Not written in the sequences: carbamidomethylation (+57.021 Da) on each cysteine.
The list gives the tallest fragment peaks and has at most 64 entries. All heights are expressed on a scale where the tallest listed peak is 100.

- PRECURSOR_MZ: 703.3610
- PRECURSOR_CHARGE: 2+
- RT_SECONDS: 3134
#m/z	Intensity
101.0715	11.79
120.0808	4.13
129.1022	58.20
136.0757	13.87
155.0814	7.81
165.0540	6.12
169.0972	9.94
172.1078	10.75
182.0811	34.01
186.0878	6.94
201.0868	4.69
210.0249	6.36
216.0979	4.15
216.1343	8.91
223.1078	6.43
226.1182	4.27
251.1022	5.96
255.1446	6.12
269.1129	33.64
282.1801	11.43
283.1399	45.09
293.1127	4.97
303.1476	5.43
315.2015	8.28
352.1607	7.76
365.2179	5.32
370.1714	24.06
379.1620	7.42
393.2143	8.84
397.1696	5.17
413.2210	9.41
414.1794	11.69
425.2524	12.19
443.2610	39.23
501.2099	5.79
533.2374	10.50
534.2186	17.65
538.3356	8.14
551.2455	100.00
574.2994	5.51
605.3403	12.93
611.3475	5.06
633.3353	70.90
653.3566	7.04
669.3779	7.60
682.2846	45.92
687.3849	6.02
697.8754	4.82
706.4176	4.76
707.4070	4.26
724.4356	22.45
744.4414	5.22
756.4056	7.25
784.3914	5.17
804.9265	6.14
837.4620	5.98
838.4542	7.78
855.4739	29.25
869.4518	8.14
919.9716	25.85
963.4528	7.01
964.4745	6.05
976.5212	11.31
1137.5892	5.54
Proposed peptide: VSKQPAIMPGQSY, 99%
Precursor mass error: +0.2 ppm | Explained intensity: 63% | Cleavages seen: 8 of 12 | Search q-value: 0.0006 | Source protein: Heterogeneous nuclear ribonucleoprotein L (HNRNPL, P14866) | Residues: 453-465 | Order taken from the database: V1-K3, P5-A6, P9-G10
Assigned peaks:
182.08 → y1
269.11 → y2
397.17 → y3
551.25 → y5
682.28 → y6
963.45 → y9
315.20 → b3
443.26 → b4
611.35 → b6
724.44 → b7
855.47 → b8
251.10 → y2-H2O
379.16 → y3-H2O
533.24 → y5-H2O
534.22 → y5-NH3
169.10 → b2-H2O
425.25 → b4-H2O
706.42 → b7-H2O
707.41 → b7-NH3
837.46 → b8-H2O
838.45 → b8-NH3
155.08 → int. PG
186.09 → int. GQ
216.10 → int. QS
216.13 → int. SK
226.12 → int. QP
282.18 → int. PAI
283.14 → int. PGQ
370.17 → int. PGQS
413.22 → int. PAIM
414.18 → int. MPGQ
101.07 → immonium Q
136.08 → immonium Y

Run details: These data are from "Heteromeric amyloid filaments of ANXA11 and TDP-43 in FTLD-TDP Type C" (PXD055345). Derived from Homo sapiens. Conditions of this sample: material: prefrontal cortex, sarkosyl-insoluble filament extract; clinical group: FTLD-TDP type C; extract: sarkosyl-insoluble, chymotrypsin digest; fraction: 4. Enzyme: chymotrypsin. MS/MS on Q Exactive Plus, fragmentation by HCD.